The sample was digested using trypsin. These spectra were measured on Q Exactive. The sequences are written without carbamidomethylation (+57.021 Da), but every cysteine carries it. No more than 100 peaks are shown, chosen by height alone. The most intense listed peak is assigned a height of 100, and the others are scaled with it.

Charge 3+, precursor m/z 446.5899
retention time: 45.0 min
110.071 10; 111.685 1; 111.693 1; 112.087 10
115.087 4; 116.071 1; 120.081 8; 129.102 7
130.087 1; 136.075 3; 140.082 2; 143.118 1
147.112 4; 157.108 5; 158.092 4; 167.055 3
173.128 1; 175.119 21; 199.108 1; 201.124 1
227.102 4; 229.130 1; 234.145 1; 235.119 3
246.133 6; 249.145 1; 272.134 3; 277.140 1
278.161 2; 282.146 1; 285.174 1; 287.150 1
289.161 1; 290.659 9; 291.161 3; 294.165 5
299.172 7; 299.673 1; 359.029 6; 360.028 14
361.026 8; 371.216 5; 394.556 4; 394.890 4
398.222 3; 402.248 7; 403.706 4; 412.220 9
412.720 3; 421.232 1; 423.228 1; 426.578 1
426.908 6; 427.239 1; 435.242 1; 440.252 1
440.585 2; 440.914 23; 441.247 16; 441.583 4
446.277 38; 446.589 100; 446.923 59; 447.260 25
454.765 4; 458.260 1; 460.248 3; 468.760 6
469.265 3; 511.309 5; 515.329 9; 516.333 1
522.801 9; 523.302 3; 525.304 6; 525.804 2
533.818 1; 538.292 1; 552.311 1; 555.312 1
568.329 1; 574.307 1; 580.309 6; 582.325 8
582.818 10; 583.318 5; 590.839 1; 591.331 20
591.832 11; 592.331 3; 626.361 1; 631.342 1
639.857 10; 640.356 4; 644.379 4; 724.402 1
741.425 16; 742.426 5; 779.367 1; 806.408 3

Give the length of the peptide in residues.
The peptide has 10 residues.

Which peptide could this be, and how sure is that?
{"RHFRPELLNR": "99%"}

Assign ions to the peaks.
446.589: p+++; 446.923: p+++ isotope; 447.260: p+++ 2nd isotope; 440.914: p-NH3+++; 175.119: y1; 591.331: y9++; 741.425: y6; 441.247: p-NH3+++ isotope; 591.832: y9++ isotope; 582.818: y9-NH3++; 112.087: imm(R-NH3); 110.071: imm(H); 412.220: b6++; 290.659: b4-NH3++; 515.329: y4; 522.801: y8++; 120.081: imm(F); 582.325: b9++; 299.172: b4++; 402.248: y3; 580.309: b4-NH3; 525.304: b8++; 468.760: b7++; 742.426: y6 isotope; 294.165: b2; 371.216: y6++; 583.318: y9-NH3++ isotope; 157.108: y1-H2O; 394.556: y9+++; 441.583: p-NH3+++ 2nd isotope; 403.706: b6-NH3++; 227.102: int PE; 394.890: y9+++ isotope; 158.092: y1-NH3; 523.302: y8++ isotope; 592.331: y9++ 2nd isotope; 460.248: b7-NH3++; 412.720: b6++ isotope; 806.408: b6-NH3; 291.161: b4-NH3++ isotope; 469.265: b7++ isotope; 272.134: y2-NH3; 525.804: b8++ isotope; 440.585: p-H2O+++; 199.108: int PE-CO; 724.402: y6-NH3; 277.140: b2-NH3; 299.673: b4++ isotope; 626.361: y5-H2O; 516.333: y4 isotope; 289.161: y2; 538.292: int HFRP; 423.228: b3-H2O